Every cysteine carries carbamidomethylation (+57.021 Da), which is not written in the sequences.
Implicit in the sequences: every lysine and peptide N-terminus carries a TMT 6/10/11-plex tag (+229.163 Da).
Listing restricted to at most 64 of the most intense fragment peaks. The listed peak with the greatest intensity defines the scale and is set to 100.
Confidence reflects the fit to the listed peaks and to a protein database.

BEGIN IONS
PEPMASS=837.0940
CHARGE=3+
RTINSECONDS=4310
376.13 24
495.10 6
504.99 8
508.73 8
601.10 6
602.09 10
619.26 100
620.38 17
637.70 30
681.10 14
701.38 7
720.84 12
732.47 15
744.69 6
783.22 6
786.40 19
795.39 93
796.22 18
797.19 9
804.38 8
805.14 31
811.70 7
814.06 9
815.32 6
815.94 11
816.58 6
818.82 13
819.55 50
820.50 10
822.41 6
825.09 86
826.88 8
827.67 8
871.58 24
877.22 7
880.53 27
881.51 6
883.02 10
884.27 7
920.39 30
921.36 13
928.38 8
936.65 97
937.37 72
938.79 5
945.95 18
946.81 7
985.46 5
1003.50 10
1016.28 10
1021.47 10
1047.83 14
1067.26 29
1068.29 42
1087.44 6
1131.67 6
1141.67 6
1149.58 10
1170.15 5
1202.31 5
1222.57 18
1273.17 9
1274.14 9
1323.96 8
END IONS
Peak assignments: 376.13 (y1+ +K), 504.99 (y2+ +E), 619.26 (y3+ +N), 732.47 (y4+ +L), 920.39 (y6+ +ST), 1021.47 (y7+ +T), 1149.58 (y8+ +Q), 883.02 (y15++), 1016.28 (b8+), 1087.44 (b9+ +A), 1202.31 (b10+ +D), 637.70 (b11++ +A), 681.10 (b12++ +S), 744.69 (b13++ +Q), 795.39 (b14++ +T), 945.95 (b17++ +STL), 1067.26 (b19++ +NE), 815.32 (y5-H2O+), 1131.67 (y8-H2O+), 786.40 (b14-H2O++), 880.53 (b16-H2O++), 620.38 (y3+ isotope), 921.36 (y6+ isotope)
Best candidate: TPETSGDVADASQTSTLNEK (secure, 99%)
Mods: only the fixed ones | Formula: C98[13C]8H175N25[15N]2O42 | Theoretical neutral mass: 2508.2597 Da | Share of listed intensity explained: 42% | Backbone bonds with an ion: 12 of 19 | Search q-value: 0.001 | Protein: E3 ubiquitin-protein ligase MARCHF1 (Marchf1, Q6NZQ8) | Protein's organism: Mus musculus | Observed mass: 2508.260 Da

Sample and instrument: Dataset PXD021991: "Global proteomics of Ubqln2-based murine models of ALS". The study's record names Homo sapiens and Mus musculus. For digestion, trypsin was used. For these spectra the fragmentation method was CID. The fragment scans are low resolution (about ±0.5 m/z).